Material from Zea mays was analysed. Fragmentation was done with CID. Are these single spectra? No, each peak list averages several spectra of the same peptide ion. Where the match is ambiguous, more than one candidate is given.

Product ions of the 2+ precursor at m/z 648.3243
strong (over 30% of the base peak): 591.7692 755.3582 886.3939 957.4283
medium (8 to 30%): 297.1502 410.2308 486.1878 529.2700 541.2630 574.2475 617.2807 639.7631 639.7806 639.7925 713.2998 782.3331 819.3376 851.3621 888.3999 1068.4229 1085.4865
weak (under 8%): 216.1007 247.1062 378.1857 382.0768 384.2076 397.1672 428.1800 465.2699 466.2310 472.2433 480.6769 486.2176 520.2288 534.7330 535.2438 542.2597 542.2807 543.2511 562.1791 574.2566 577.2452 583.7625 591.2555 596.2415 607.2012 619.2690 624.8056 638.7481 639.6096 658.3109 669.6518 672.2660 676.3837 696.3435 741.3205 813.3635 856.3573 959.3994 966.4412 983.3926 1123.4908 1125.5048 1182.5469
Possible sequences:
* IPQAMPEGPEAR - 0.99
Modifications: none
Formula: C55H90N16O18S
Order taken from the database: P9-R12
Fragment assignments: y7 755.3582; y11^2 591.7692; y8 886.3939; y9 957.4283; y10 1085.4865; y5 529.2700; b5 541.2630; internal-PQA 297.1502; p-17^2 639.7925; b4 410.2308; y7^2 378.1857; y11 1182.5469; y10^2 543.2511; y6 658.3109; y4 472.2433; y10-17^2 534.7330; b5 M+1 542.2597; y10-17^2 M+1 535.2438